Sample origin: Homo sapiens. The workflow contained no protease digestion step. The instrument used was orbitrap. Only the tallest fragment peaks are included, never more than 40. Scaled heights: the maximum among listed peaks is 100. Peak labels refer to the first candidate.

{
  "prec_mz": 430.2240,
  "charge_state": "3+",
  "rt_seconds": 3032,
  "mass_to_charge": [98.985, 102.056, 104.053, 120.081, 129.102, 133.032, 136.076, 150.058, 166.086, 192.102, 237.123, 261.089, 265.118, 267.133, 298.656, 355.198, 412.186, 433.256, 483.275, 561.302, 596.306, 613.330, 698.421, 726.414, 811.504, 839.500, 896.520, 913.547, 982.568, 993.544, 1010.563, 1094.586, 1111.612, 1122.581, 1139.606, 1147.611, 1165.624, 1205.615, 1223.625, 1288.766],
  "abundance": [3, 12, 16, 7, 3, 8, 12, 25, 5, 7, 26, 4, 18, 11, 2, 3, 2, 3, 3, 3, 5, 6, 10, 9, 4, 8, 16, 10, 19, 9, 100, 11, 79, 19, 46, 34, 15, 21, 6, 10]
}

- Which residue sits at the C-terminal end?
  Methionine (M).

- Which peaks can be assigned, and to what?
  m/z 102.056: imm(E)
m/z 104.053: imm(M)
m/z 136.076: imm(Y)
m/z 150.058: y_1
m/z 261.089: y_2-18
m/z 298.656: b_4-17^2
m/z 355.198: b_5-17^2
m/z 561.302: b_9-18^2
m/z 596.306: b_4-17
m/z 613.330: b_4
m/z 698.421: a_5
m/z 726.414: b_5
m/z 811.504: a_6
m/z 839.500: b_6
m/z 896.520: b_7
m/z 982.568: a_8
m/z 993.544: b_8-17
m/z 1010.563: b_8
m/z 1111.612: a_9
m/z 1122.581: b_9-17
m/z 1139.606: b_9

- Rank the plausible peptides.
  1) RRYHILGNEM (prob. 99%)

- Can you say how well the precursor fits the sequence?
  Theory gives m/z 430.2242; the error is then -0.4 ppm.

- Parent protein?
  Kelch-like protein 24 (KLHL24, Q6TFL4), residues 289 to 298.

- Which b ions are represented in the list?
  b4, b5, b6, b7, b8 and b9.

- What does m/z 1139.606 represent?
  Assignment for m/z 1139.606: b_9, i.e. the first 9 residues (RRYHILGNE), charge 1+.